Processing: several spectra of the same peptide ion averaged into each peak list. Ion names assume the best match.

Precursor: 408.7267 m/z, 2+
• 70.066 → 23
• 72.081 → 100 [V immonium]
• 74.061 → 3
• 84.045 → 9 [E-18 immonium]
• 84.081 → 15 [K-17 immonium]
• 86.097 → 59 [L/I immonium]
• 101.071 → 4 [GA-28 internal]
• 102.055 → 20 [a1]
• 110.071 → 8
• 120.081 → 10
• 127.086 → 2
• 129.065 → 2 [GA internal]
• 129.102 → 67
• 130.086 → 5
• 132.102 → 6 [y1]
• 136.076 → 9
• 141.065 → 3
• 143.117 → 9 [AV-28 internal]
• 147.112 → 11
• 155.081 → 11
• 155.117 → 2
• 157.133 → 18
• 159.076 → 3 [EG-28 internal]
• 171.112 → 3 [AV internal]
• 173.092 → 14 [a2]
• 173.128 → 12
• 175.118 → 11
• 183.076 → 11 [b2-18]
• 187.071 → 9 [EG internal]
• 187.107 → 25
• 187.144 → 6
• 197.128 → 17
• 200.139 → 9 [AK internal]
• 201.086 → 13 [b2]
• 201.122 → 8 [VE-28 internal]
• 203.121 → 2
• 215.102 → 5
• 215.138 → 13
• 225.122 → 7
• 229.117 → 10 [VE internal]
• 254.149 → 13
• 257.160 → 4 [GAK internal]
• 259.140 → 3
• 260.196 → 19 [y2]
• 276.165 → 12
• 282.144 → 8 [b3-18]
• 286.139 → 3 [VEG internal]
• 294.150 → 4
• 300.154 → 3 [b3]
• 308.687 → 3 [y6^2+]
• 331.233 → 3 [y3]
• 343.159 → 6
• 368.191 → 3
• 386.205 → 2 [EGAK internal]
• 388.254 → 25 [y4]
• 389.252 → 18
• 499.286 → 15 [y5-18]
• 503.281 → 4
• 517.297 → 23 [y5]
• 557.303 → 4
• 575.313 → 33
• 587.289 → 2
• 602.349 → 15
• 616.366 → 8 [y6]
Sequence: EAVEGAKL
Match confidence: confident
Alternatives: none
Mods: none
Chemical formula: C35H61N9O13
Theoretical neutral mass: 815.4389 Da
Matched intensity: 52%
Cleavages seen: 6 of 7
From protein: KHG/KDPG aldolase (eda, P0A955)
Taxon: Escherichia coli

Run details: Sample: Escherichia coli. Spectra were acquired by HCD fragmentation.